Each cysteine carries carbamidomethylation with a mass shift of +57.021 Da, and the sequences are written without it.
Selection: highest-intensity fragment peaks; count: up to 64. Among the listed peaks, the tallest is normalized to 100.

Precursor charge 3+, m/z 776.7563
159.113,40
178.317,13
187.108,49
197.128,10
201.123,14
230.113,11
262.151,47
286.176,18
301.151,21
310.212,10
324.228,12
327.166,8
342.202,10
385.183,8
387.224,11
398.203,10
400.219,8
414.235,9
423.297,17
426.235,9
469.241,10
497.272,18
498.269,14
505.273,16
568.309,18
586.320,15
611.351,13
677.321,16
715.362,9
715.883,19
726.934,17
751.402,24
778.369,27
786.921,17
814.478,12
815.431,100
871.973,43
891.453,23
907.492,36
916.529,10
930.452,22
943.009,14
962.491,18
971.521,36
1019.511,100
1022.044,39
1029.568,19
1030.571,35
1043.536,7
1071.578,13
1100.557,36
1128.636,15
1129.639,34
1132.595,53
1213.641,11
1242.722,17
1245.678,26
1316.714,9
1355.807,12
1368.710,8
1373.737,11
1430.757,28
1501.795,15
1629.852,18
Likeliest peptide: SVVTGAAIGAAGGALLGALTGDKDSR
Estimated confidence: 50%
Other contenders: SVVTGAALGAAGGALLGALTGDKDSR, 50%
Precursor neutral mass: 2327.247 Da
Assignments (best match):
y2	262.151
y4	505.273
y6	677.321
y7	778.369
y8	891.453
y9	962.491
y10	1019.511
y11	1132.595
y12	1245.678
y13	1316.714
y14	1373.737
y15	1430.757
y15++	715.883
y16	1501.795
y16++	751.402
y17++	786.921
y18	1629.852
y18++	815.431
y19++	871.973
y20++	907.492
y21++	943.009
y22++	971.521
y23++	1022.044
y24++	1071.578
b2	187.108
b3	286.176
b4	387.224
b7	586.320
b5-H2O	426.235
b6-H2O	497.272
b7-H2O	568.309
a2	159.113
VT internal	201.123
TGA internal	230.113
GDK internal	301.151
Likely interfering peptide: VPLLVNTGLLADVAR, 2+, precursor 775.97. Ions: b2 197.128, b3 310.212, b4 423.297, y8 814.478, y10 1029.568, y11 1128.636

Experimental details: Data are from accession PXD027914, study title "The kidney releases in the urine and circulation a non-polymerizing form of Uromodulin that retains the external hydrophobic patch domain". Sample details: organism: Homo sapiens; method: Orbitrap Fusion Lumos, trypsin digest, EThcD. Digestion enzyme: trypsin. The peptide ions were fragmented by HCD.